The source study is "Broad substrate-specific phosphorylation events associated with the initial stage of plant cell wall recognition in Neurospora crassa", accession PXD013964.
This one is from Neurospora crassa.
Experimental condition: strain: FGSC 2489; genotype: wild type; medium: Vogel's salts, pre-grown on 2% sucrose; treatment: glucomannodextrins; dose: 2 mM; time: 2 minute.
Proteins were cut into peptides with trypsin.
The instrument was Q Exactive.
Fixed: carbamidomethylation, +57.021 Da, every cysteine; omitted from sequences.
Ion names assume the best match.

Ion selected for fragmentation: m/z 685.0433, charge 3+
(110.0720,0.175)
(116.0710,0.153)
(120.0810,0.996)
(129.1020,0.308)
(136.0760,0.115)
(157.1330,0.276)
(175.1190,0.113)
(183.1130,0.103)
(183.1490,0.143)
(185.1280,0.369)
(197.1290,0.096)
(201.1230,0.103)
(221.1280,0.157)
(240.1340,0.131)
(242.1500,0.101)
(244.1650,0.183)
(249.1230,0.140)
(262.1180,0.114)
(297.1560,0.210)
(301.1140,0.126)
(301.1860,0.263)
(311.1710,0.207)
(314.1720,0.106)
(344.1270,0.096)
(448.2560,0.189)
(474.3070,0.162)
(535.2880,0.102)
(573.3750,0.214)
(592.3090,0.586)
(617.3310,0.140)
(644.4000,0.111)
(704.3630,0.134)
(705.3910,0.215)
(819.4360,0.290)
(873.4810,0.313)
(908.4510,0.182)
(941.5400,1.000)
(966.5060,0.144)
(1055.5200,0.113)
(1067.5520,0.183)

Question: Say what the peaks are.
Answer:
244.1650,y2+
301.1860,y3+
448.2560,y4+
535.2880,y5+
592.3090,y6+
705.3910,y7+
819.4360,y8+
966.5060,y9+
1067.5520,y10+
474.3070,b4+
573.3750,b5+
873.4810,b8+
129.1020,y1-H2O+
221.1280,int TF-CO
249.1230,int TF
262.1180,int FN
301.1140,int AND
120.0810,immonium F

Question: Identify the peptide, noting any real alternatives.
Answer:
* KFVVVANDITFNIGSFGPK 99%

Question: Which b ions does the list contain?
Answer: b4, b5 and b8.

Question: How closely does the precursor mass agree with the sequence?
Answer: A theoretical m/z of 685.0421 puts the error at +1.8 ppm.

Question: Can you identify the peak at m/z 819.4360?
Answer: What appears at m/z 819.4360 is y8+, namely the last 8 residues (NIGSFGPK), charge 1+.

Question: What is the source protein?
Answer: Acetyl-CoA carboxylase (NCU08535, Q7SBL5), residues 1609 to 1627.